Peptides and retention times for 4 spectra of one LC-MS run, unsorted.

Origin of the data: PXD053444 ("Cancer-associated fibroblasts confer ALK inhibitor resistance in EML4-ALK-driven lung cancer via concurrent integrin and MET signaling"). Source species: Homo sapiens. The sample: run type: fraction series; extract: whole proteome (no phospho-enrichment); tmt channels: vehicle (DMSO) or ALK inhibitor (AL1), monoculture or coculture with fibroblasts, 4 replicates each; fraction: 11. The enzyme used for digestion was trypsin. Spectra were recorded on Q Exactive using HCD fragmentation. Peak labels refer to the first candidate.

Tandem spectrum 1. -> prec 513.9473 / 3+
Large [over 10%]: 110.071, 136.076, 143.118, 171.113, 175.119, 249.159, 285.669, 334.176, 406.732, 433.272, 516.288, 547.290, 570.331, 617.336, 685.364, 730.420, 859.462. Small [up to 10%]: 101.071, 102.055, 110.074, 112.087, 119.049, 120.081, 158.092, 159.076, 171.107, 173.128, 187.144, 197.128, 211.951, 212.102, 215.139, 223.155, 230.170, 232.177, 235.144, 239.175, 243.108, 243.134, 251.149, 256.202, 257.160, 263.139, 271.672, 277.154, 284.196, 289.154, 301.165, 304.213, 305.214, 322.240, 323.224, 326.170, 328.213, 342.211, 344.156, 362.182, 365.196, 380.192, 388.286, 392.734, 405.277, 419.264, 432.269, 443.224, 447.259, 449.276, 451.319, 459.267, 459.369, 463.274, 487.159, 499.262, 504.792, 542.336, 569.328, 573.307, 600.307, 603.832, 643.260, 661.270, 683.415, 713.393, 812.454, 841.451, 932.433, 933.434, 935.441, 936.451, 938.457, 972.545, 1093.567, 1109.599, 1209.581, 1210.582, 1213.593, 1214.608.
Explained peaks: y1+ +K[TMTpro] = 451.319 | y2++ +R = 304.213 | y6+ = 1093.567 | y6++ = 547.290 | y7++ +L = 603.832 | y8++ +Y = 685.364 | b2+ +AV = 171.113 | b3+ +Y = 334.176 | b4+ +L = 447.259 | a2+ = 143.118 | a4+ = 419.264 | internal PNC[Carbamidomethyl]D = 487.159 | internal PNC[Carbamidomethyl]DR = 643.260 | imm R-NH3 = 112.087 | imm Y = 136.076 | tag ion = 305.214
Possible identities:
* AVYLPNC[Carbamidomethyl]DRK[TMTpro] 95%
RT: 33.5 min

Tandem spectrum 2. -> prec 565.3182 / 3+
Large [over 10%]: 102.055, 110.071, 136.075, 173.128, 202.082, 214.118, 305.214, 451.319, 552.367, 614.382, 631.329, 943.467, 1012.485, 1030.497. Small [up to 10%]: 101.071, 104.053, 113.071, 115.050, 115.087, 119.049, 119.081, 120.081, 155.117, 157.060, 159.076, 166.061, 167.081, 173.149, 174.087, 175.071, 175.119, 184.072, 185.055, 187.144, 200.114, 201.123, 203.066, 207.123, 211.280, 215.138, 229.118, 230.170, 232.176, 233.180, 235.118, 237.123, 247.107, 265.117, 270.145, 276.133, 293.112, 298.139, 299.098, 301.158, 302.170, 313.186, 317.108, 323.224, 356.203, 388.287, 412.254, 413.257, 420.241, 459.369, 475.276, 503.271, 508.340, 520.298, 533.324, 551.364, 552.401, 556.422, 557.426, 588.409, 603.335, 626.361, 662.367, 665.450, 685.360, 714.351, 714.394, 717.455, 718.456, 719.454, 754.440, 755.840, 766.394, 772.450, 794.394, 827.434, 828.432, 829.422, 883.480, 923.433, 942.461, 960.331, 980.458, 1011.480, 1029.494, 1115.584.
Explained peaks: y1+ +K[TMTpro] = 451.319 | y2+ +T = 552.367 | y3+ +I = 665.450 | b2+ +NS = 202.082 | b3+ +D = 317.108 | b7+ = 714.351 | b8+ +L = 827.434 | b9+ +D = 942.461 | b10+ +S = 1029.494 | b2-H2O+ = 184.072 | b2-NH3+ = 185.055 | b3-H2O+ = 299.098 | b10-H2O+ = 1011.480 | a2+ = 174.087 | internal SIT = 302.170 | tag ion = 305.214 | b9+ M+1 = 943.467
Possible identities:
* NSDIRGALDSITK[TMTpro] 99%
RT: 48.0 min

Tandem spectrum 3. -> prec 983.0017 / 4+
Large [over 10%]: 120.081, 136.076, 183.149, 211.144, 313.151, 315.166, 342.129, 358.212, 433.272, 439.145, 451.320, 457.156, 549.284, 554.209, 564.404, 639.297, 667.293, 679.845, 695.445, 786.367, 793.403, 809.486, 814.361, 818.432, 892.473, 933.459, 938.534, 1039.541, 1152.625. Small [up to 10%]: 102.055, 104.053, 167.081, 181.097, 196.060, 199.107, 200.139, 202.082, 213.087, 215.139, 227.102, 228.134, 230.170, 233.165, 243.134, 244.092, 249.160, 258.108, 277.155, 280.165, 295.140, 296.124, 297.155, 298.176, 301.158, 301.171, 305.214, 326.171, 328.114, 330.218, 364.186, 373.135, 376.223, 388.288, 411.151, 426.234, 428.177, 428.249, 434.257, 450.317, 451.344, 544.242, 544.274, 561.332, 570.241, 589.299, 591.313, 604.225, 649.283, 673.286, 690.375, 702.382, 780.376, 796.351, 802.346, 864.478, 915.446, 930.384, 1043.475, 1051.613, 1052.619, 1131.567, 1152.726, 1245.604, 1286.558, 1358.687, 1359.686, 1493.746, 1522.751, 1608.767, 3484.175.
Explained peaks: y1+ +K[TMTpro] = 451.320 | y2+ +L = 564.404 | y3+ +M = 695.445 | y4+ +N = 809.486 | y5+ +E = 938.534 | y6+ +L = 1051.613 | b1+ +[TMTpro]-Q = 433.272 | b2+ +Q = 561.332 | b3+ +E = 690.375 | b4+ +Q = 818.432 | b5+ +D = 933.459 | b7+ +PT = 1131.567 | b8+ +N = 1245.604 | b9+ +L = 1358.687 | b5-H2O+ = 915.446 | internal PLS-H2O = 280.165 | internal PTN-H2O = 295.140 | internal ISN-H2O = 297.155 | internal PLS = 298.176 | internal PTN = 313.151 | internal ISN = 315.166 | internal YIS = 364.186 | internal EQD = 373.135 | internal PTNL = 426.234 | internal DPTN = 428.177 | internal ISNL = 428.249 | internal PLSMD = 544.242 | internal PTNLY = 589.299 | internal PLSMDE = 673.286 | internal PTNLYI = 702.382 | imm E = 102.055 | imm M = 104.053 | imm Y = 136.076 | tag ion = 305.214 | b9+ M+1 = 1359.686
Possible identities:
* [TMTpro]-QQEQDPTNLYISNLPLSMDEQELENMLK[TMTpro] 90%
* [TMTpro]-QQEQDPTNLYISNLPISMDEQELENMLK[TMTpro] 5%
RT: 89.0 min

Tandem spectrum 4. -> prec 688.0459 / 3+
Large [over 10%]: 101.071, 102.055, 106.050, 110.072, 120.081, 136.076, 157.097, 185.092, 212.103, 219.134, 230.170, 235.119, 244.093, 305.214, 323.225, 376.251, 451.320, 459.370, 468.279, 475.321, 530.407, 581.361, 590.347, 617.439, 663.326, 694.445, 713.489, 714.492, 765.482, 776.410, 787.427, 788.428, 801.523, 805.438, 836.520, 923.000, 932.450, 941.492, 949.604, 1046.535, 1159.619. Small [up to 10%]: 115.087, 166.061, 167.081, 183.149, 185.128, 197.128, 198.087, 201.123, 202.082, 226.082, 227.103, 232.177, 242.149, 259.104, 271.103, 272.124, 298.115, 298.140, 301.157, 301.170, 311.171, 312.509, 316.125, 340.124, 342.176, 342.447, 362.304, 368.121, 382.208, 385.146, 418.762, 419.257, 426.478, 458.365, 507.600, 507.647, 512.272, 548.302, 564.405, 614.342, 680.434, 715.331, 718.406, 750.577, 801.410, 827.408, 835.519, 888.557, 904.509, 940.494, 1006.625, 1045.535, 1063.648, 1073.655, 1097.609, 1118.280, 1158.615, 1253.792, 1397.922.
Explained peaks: y1+ +S = 106.050 | y2+ +L = 219.134 | y7+ = 801.410 | y8+ +M = 932.450 | y9+ +L = 1045.535 | y10+ +L = 1158.615 | b1+ +[TMTpro]-A = 376.251 | b2+ +V = 475.321 | b3+ +D = 590.347 | b4+ +Q = 718.406 | b5+ +S = 805.438 | b6+ +V = 904.509 | y2-H2O+ = 201.123 | b5-H2O+ = 787.427 | imm Q = 101.071 | imm E = 102.055 | tag ion = 305.214
Possible identities:
* [TMTpro]-AVDQSVLLMRPEAELS 99%
RT: 65.3 min